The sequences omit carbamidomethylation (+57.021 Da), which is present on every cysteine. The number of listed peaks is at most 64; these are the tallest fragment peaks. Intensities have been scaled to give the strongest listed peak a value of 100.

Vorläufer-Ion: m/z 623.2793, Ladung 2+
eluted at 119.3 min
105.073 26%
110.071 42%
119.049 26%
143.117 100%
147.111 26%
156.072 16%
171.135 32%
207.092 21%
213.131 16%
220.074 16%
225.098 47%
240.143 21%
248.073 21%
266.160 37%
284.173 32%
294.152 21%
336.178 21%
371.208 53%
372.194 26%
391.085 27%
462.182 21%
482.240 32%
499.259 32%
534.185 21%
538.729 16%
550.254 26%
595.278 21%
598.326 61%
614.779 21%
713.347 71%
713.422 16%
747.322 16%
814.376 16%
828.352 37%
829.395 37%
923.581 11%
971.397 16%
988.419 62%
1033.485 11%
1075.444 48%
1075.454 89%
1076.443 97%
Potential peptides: {"GISCDDVQSHK": "99%"}
Modifications: only the fixed ones; Precursor mass error: -1.2 ppm; Bonds covered: 8 of 10; Peptide ends: one end was not made by the enzyme
Peak labels: {"110.071": "imm. H", "143.117": "a2", "147.111": "y1", "225.098": "int. SH", "266.160": "y2-H2O", "284.173": "y2", "371.208": "y3", "482.240": "y4-NH3", "499.259": "y4", "598.326": "y5", "713.347": "y6", "971.397": "y8-NH3", "988.419": "y8", "1075.444": "y9"}

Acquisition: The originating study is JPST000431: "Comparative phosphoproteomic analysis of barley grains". Conditions of this sample: organism: Hordeum vulgare; material: seed embryo; extract: phosphopeptide enrichment (HAMMOC). Proteolysis was carried out with trypsin. Tandem mass spectra were obtained on TripleTOF 5600.